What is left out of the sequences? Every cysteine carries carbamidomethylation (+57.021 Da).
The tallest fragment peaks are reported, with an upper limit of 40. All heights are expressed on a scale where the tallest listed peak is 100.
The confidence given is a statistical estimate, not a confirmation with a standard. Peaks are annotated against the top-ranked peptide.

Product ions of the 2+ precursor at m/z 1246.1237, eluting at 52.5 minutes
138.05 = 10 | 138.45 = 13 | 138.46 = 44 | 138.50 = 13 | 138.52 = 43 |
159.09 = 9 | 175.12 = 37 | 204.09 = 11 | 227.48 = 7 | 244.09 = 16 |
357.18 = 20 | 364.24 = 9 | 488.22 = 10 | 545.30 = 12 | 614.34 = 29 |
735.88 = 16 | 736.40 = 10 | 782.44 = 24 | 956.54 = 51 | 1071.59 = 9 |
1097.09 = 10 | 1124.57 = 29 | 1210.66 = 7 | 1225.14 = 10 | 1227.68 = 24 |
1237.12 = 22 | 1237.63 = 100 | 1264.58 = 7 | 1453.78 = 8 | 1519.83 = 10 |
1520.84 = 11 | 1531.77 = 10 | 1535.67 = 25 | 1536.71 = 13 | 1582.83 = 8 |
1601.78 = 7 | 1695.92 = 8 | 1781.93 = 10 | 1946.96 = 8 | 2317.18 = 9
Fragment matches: 175.12 y_1 +R, 545.30 y_4 +LQE, 956.54 y_8, 1071.59 y_9 +D, 1227.68 y_10 +R, 614.34 y_10++, 735.88 y_12++ +QD, 1124.57 y_18++, 244.09 b_2 +NE, 357.18 b_3 +L, 488.22 b_4 +M, 1264.58 b_10, 1535.67 b_12 +RD, 1946.96 b_16, 1210.66 y_10-NH3, 1237.12 precursor-H2O++
Potential peptides: {"NELMYQLEQDRDLQAVLQER": "90%"}
PTMs: none
Elemental formula: C105H171N31O37S
Monoisotopic mass: 2490.2173 Da
Precursor mass error: +6.2 ppm
Bond coverage: 9 of 19
Residues whose order the peaks leave open: N1-E2, Y5-E8, Q9-D10, L13-V16, L17-E19

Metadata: Material from Bos taurus was analysed. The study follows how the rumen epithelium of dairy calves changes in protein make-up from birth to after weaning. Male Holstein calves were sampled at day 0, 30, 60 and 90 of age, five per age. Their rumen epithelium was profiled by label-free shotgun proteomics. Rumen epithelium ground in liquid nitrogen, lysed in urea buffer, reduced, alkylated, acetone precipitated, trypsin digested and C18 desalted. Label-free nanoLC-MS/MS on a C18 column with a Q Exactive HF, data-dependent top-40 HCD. Sample conditions: strain: Holstein; material: rumen epithelium. The proteins were cleaved with trypsin. Instrument used: Q Exactive HF. Fragmentation used: HCD.